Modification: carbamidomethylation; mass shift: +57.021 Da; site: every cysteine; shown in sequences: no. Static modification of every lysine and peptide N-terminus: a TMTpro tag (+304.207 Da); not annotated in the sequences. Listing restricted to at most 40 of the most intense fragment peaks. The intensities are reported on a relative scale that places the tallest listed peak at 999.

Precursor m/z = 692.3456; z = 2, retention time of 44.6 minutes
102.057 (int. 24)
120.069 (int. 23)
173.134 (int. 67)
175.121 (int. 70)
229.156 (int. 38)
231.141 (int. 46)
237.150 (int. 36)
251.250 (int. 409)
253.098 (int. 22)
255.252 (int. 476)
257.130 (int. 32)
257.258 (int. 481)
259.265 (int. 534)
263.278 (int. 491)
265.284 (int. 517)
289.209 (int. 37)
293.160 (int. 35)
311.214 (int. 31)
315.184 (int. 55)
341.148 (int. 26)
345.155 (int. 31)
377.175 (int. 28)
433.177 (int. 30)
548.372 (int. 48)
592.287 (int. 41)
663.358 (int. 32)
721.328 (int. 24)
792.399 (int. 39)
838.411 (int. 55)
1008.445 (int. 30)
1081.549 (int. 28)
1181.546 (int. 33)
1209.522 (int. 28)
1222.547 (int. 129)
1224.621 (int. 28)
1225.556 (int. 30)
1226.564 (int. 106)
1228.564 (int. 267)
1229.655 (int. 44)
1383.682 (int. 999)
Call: AASEECGSLR
Est. probability: 90%
Runners-up: n/a
Mods: only the fixed ones
Mass error: -1.3 ppm
Matched intensity: 22%
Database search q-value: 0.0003
Residues whose order the peaks leave open: A2-E4, C6-L9
Peak assignments: y(1) = 175.121; y(5) = 592.287; y(6) = 721.328; y(9) = 1008.445; b(4) = 663.358; b(5) = 792.399; p = 1383.682

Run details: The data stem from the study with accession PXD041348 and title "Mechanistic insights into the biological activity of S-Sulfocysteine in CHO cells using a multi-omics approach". Taxonomy: Cricetulus griseus. The sample: run type: fraction series; strain: CHO-K1 GS; material: cells; extract: tryptic peptides, high pH reversed-phase fraction; fraction: fraction 1. Protease: trypsin. The experiment used timsTOF Pro as its mass spectrometer.